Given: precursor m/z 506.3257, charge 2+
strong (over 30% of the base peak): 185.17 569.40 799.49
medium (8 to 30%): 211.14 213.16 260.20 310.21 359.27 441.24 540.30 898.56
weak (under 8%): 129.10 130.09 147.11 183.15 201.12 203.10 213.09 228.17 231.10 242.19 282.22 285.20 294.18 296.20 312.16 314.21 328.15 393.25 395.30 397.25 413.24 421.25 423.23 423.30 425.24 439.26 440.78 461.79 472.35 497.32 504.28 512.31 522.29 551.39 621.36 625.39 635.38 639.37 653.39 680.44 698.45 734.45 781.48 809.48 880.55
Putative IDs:
1. LVTEPLVLK | 99%
Modified residues: none | Theoretical neutral mass: 1010.6376 Da | Precursor error: -0.7 ppm | Explained intensity: 94% | Cleavages seen: 8 of 8 | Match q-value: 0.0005 | Source protein: Kinesin-like protein KIF1C (KIF1C, O43896) | Residues: 574-582 | Order not fixed by the main ion series: none
Fragment matches: 129.10: y1-H2O; 130.09: y1-NH3; 147.11: y1; 183.15: int. PL-CO; 185.17: a2; 201.12: int. VT; 203.10: int. TE-CO; 211.14: int. PL; 213.09: int. TE-H2O; 213.16: b2; 231.10: int. TE; 242.19: y2-H2O; 260.20: y2; 285.20: y5++; 296.20: b3-H2O; 310.21: int. PLV; 314.21: b3; 328.15: int. TEP; 359.27: y3; 423.30: int. PLVL; 425.24: b4-H2O; 439.26: int. EPLV; 440.78: y8-H2O++; 441.24: int. TEPL; 472.35: y4; 497.32: precursor-H2O++; 512.31: a5; 522.29: b5-H2O; 540.30: b5; 569.40: y5; 625.39: a6; 635.38: b6-H2O; 653.39: b6; 680.44: y6-H2O; 698.45: y6; 734.45: b7-H2O; 781.48: y7-H2O; 799.49: y7; 880.55: y8-H2O; 898.56: y8

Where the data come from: Proteins were subjected to digestion with trypsin. The data come from Orbitrap Fusion.